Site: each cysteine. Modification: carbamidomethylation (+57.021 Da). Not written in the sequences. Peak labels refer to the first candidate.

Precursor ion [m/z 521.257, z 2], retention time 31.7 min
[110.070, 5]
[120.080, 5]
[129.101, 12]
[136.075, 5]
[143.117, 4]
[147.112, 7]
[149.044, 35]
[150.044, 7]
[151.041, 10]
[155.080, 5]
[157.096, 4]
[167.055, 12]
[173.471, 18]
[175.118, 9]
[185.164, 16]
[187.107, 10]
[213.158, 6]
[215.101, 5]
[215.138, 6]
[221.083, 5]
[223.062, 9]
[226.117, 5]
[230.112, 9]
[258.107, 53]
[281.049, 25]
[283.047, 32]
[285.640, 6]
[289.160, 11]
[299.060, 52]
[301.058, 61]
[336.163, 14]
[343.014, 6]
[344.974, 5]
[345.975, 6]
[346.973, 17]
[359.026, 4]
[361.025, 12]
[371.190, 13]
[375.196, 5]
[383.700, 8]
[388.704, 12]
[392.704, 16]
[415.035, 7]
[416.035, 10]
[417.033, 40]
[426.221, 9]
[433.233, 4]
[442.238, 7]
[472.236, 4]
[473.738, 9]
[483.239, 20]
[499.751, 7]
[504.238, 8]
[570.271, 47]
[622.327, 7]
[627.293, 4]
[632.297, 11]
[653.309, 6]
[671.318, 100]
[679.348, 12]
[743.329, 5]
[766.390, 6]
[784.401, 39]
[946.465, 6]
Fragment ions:
mz,ion
110.070,Imm-H
175.118,y1
185.164,internal VL-CO
213.158,internal VL
215.138,internal LT
230.112,a2
258.107,b2
285.640,y6²⁺
289.160,y3
336.163,y7²⁺
371.190,b3
383.700,y8-H2O²⁺
392.704,y8²⁺
426.221,y4
433.233,y9-H2O²⁺
442.238,y9²⁺
472.236,b4
483.239,y5
570.271,y6
653.309,y7-H2O
671.318,y7
766.390,y8-H2O
784.401,y8
Ranked matches:
1) [Carbamyl]-DVLTSGHGGR (moderate, 80%)

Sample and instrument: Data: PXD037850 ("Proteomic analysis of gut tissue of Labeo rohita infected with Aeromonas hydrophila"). The sample material stems from Labeo rohita. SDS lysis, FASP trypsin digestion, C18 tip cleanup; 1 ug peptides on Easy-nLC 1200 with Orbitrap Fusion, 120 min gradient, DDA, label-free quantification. Sample details: material: intestine tissue; treatment: vehicle (PBS injection); time: 48 hours post infection. Digestion enzyme: trypsin. The spectra come from Orbitrap Fusion, and fragmentation was by HCD.